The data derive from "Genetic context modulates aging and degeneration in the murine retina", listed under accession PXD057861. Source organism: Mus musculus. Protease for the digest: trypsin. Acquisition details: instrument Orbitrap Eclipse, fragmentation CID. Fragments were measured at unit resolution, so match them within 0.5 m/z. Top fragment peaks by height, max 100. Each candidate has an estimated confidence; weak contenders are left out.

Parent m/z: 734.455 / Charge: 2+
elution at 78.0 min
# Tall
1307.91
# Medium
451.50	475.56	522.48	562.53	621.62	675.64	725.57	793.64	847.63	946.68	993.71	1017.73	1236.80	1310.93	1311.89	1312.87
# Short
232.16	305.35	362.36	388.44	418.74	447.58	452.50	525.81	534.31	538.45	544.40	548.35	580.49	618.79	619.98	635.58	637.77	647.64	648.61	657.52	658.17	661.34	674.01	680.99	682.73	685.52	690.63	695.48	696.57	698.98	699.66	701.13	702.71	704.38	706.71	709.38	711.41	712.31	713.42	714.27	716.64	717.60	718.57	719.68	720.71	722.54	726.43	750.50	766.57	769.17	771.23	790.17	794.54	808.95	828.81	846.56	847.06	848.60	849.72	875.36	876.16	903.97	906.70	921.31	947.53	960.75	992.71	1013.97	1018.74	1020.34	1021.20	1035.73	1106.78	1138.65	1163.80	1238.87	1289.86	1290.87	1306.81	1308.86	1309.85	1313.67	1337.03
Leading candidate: (+304.21)-GLSIGDVAK(+304.21) (confidence 0.65); else (+304.21)-GISIGDVAK(+304.21) (confidence 0.30)
Peak annotations (first sequence): 847.63 b6+; 621.62 y3+; 793.64 y5+; 451.50 y1+; 725.57 prec-H2O++; 1017.73 b8+; 675.64 b4+; 522.48 y2+; 993.71 y7+; 946.68 b7+; 475.56 b2+; 562.53 b3+; 906.70 y6+; 362.36 b1+; 657.52 b4-H2O+; 647.64 a4+; 1106.78 y8+; 718.57 y4-H2O+; 848.60 b6+ 13C; 447.58 a2+; 794.54 y5+ 13C; 544.40 b3-H2O+; 1018.74 b8+ 13C; 947.53 b7+ 13C; 719.68 y4-H2O+ 13C; 452.50 y1+ 13C